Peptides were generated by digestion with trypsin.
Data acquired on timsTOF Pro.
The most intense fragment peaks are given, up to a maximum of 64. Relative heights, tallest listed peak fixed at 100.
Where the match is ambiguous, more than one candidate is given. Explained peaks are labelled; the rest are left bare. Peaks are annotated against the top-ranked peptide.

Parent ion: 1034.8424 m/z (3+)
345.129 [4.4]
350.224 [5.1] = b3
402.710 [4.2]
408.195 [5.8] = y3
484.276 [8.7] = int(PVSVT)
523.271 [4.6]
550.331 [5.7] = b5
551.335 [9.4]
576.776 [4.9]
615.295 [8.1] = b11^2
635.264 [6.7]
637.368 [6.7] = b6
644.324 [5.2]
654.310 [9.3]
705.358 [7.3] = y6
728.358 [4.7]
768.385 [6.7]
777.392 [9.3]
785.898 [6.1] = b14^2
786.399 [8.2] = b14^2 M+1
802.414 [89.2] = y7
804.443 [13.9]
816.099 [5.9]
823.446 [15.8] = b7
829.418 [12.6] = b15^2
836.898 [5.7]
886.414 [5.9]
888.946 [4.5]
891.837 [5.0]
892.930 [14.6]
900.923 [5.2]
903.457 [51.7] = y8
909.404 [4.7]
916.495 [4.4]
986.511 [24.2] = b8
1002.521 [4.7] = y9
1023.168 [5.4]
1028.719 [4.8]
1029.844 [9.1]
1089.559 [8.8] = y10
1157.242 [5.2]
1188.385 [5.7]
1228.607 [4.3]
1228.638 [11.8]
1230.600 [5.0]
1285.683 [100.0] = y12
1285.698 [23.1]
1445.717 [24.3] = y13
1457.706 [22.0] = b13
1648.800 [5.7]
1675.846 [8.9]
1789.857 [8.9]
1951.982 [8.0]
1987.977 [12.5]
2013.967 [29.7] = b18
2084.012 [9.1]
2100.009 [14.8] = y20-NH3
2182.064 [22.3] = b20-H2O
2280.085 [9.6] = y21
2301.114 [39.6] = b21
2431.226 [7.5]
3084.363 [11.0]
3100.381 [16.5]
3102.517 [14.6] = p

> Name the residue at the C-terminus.
K = lysine.

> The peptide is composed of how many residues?
It has 28 residues.

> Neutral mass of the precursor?
3101.505 Da [(m/z − 1.00728) × 3].

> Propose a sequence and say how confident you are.
HVLSLSWYGADLDLSC(+57.02)PVSVTPPSITC(+57.02)K
Confidence: 99%
Also possible: none

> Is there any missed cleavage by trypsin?
No missed cleavages.

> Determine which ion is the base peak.
m/z 1285.683 is identified as y12, representing the last 12 residues (PVSVTPPSITCK), charge 1+.

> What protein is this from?
Adhesive plaque matrix protein-like isoform X1 (LOC113109423, A0A6P6Q5S7, Carassius auratus), residues 144 to 171; it is shared, with other genes numbering 1.

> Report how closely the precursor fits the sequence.
m/z (calc) = 1034.8473; error = -4.8 ppm.